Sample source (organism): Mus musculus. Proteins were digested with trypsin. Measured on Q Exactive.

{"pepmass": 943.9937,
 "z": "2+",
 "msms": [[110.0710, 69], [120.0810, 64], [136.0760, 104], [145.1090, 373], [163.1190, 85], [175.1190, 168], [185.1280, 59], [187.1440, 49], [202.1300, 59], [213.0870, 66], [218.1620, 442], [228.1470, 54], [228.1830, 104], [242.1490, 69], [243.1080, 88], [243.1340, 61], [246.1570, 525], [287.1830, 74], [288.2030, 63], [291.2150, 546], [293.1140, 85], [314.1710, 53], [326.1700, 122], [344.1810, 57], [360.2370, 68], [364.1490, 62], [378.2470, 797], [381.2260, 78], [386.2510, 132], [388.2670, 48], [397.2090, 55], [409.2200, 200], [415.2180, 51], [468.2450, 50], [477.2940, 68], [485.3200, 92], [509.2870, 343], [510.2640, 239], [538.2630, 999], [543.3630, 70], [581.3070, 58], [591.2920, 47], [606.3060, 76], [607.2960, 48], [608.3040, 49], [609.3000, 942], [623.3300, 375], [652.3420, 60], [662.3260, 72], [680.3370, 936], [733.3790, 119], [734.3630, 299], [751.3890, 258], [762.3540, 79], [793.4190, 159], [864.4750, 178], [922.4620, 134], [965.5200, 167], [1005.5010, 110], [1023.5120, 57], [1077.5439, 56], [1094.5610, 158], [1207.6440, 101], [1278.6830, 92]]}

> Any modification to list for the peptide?
Yes, it is modified: an iTRAQ 4-plex tag on the N-terminus and an iTRAQ 4-plex tag on K14.

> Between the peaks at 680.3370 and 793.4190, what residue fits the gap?
Observed 113.0820, residue mass 113.0841, matched to leucine or isoleucine (L/I).

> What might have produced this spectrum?
[iTRAQ4plex]-TYEAALETIQNMSK[iTRAQ4plex]
P(correct): 0.99

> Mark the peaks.
538.2630,b3
609.3000,b4
680.3370,b5
378.2470,y2
291.2150,y1
246.1570,b1
218.1620,a1
623.3300,y4
145.1090,tag ion
509.2870,y3
734.3630,y5-NH3
751.3890,y5
510.2640,a3
409.2200,b2
864.4750,y6
965.5200,y7
793.4190,b6
1094.5610,y8
922.4620,b7
326.1700,internal LET-H2O
733.3790,y5-H2O
1005.5010,b8-H2O
136.0760,imm. Y
1207.6440,y9
1278.6830,y10
243.1080,internal QN
293.1140,internal YE
381.2260,a2
606.3060,y4-NH3
662.3260,b5-H2O
242.1490,internal IQ
360.2370,y2-H2O
364.1490,internal YEA
243.1340,internal LE
652.3420,a5
185.1280,internal AL
581.3070,a4
1023.5120,b8
344.1810,internal LET
1077.5439,y8-NH3
314.1710,internal ALE
415.2180,internal ALET
591.2920,b4-H2O

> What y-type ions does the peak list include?
y1, y2, y3, y4, y5, y6, y7, y8, y9 and y10.

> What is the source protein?
26S proteasome non-ATPase regulatory subunit 11 (Psmd11, Q8BG32), residues 396 to 409.

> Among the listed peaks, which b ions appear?
b1, b2, b3, b4, b5, b6, b7 and b8.